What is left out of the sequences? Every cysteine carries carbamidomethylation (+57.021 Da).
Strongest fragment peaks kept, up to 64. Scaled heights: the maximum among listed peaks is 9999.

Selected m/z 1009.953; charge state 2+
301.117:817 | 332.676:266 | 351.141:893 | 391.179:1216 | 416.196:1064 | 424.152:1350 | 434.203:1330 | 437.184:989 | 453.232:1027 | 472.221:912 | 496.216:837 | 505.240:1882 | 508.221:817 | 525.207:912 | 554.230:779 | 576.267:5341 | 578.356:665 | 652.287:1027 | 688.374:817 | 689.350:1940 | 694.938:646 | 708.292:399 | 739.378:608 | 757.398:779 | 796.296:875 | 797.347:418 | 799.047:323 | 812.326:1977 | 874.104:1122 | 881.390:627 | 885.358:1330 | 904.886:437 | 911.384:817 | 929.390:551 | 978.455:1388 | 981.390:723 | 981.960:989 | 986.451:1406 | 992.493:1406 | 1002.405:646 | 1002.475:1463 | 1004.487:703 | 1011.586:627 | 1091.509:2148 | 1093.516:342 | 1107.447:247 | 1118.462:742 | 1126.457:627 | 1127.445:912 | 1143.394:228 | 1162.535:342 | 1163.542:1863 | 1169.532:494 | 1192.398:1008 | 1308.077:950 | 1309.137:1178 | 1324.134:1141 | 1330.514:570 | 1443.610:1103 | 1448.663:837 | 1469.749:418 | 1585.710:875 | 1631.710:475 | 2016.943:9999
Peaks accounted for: 505.24 = y4, 576.27 = y5 +A, 689.35 = y6 +I, 1004.49 = y8 +EW, 1091.51 = y9 +S, 1162.54 = y10 +A, 1585.71 = y13 +YME, 434.20 = b4, 1330.51 = b11, 1443.61 = b12 +I, 986.45 = y8-H2O, 416.20 = b4-H2O, 1126.46 = b10-H2O, 1127.45 = b10-NH3, 424.15 = int. YME
Peptide: ANFTYMEASEWIANDTR
Probability: 0.90
Mods: none | Theoretical neutral mass: 2017.8840 Da | Bonds covered: 7 of 16 | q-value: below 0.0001 | Source protein: Outer membrane receptor proteins, mostly Fe transport (SAMN05444388_10813, A0A1M5R4S5) | Observed mass: 2017.891 Da | Order taken from the database: A1-T4, Y5-E7, E10-W11, N14-R17

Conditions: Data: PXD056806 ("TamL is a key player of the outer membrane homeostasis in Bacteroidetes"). Organism: Flavobacterium johnsoniae. Sample details: medium: CYE medium. Protease used: trypsin. The instrument used was timsTOF Pro.